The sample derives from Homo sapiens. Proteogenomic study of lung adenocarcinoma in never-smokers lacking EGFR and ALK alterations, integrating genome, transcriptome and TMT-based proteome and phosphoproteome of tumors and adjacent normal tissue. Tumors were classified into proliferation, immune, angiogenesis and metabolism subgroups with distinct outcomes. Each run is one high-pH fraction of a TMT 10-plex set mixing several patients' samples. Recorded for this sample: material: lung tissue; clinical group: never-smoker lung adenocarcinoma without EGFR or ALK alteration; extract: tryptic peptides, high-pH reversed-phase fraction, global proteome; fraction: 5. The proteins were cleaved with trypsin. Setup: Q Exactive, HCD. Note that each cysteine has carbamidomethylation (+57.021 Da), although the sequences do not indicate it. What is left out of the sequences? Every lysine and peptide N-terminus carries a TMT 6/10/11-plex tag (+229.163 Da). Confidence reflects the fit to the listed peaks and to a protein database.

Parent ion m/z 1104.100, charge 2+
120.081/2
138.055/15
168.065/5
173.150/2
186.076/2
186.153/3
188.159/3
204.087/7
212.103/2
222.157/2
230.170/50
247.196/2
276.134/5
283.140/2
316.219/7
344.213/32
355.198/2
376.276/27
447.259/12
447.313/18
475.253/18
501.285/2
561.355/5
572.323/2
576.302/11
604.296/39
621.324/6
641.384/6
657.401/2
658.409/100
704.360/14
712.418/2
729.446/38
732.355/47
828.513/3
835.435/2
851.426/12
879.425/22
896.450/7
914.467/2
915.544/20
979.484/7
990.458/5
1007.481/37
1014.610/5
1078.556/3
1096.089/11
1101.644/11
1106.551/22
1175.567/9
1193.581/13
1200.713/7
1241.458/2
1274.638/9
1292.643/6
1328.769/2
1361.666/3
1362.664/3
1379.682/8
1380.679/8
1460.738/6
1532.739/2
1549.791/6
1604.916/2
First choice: NMEQFQVSVSVAPNAK (very high)
PTMs: only the fixed ones
Elemental formula: C91[13C]8H161N23[15N]2O29S
Theoretical neutral mass: 2206.1822 Da
Cleavages seen: 15 of 15
Protein: Inter-alpha-trypsin inhibitor heavy chain H4 (ITIH4, Q14624)
Position in protein: 124-139
Organism: Homo sapiens
Precursor neutral mass: 2206.185 Da
Ions assigned: 376.276 = y1, 447.313 = y2, 561.355 = y3, 658.409 = y4, 729.446 = y5, 828.513 = y6, 915.544 = y7, 1014.610 = y8, 1101.644 = y9, 1200.713 = y10, 1328.769 = y11, 344.213 = b1, 475.253 = b2, 604.296 = b3, 732.355 = b4, 879.425 = b5, 1007.481 = b6, 1106.551 = b7, 1193.581 = b8, 1292.643 = b9, 1379.682 = b10, 1549.791 = b12, 641.384 = y4-17, 712.418 = y5-17, 990.458 = b6-17, 1175.567 = b8-18, 1274.638 = b9-18, 1361.666 = b10-18, 1362.664 = b10-17, 1460.738 = b11-18, 316.219 = a1, 447.259 = a2, 576.302 = a3, 704.360 = a4, 851.426 = a5, 979.484 = a6, 1078.556 = a7, 212.103 = PN internal, 276.134 = QF internal, 283.140 = APN internal, 355.198 = SVAP internal, 120.081 = imm. F, 230.170 = whole tag, 1380.679 = b10+i